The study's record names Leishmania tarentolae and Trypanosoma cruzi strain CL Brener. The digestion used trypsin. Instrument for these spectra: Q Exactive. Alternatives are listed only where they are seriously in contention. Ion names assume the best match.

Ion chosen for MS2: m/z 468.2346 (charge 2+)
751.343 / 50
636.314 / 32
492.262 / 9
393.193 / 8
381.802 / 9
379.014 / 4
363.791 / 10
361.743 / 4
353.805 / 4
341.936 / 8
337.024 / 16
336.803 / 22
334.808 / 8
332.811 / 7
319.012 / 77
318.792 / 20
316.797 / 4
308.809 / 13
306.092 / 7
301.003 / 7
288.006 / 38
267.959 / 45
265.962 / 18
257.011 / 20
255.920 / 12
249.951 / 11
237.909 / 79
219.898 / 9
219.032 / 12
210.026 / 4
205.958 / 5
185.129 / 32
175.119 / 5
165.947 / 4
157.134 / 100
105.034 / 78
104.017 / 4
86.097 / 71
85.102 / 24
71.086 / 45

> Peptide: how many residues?
Its length is 9 residues.

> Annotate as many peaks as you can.
175.119	y1 +R
393.193	y3 +MS
492.262	y4 +V
636.314	y6 +GS
751.343	y7 +D
185.129	b2 +AL
157.134	a2
86.097	imm(L/I)

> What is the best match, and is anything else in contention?
1. ALDGSVMSR (prob. 0.99)

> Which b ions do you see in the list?
b2.

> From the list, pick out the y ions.
y1, y3, y4, y6 and y7.